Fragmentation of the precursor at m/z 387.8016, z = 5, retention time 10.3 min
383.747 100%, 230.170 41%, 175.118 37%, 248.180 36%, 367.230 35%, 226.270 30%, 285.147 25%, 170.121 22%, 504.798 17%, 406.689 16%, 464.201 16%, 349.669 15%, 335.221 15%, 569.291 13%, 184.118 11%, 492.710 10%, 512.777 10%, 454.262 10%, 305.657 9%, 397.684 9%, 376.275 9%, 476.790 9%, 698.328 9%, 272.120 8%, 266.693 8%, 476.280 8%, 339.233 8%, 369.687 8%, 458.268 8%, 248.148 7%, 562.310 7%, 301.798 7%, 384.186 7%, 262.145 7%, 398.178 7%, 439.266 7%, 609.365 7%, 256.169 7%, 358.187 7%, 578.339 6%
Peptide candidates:
* [+229.1629]-HSDENDGGQPHK[+229.1629]R - 99%
Error: -2.3 ppm; Bonds covered: 11 of 12; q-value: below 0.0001; Source protein: Nuclear cap-binding protein subunit 1 (NCBP1, Q09161); Protein positions: 6-18; Protein's organism: Homo sapiens; Residues whose order the peaks leave open: G8-Q9
What each peak is:
175.118,y1
184.118,b1²⁺
230.170,cleaved tag
256.169,y4³⁺
266.693,y2²⁺
285.147,b3²⁺
335.221,y3²⁺
339.233,a1
349.669,b4²⁺
367.230,b1
383.747,y4²⁺
397.684,b5-H2O²⁺
398.178,b5-NH3²⁺
406.689,b5²⁺
439.266,y5-NH3²⁺
454.262,b2
464.201,b6²⁺
476.280,y6²⁺
492.710,b7²⁺
504.798,y7²⁺
562.310,y8²⁺
569.291,b3
698.328,b4

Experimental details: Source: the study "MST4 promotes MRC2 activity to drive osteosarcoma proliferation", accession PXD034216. The sample was sourced from Homo sapiens. Sample details: strain: SaOS-2; material: osteosarcoma cells; tmt mix: MST4 overexpression and empty vector control, three replicates each. Digested with trypsin. Fragmentation: HCD; instrument: Orbitrap Fusion.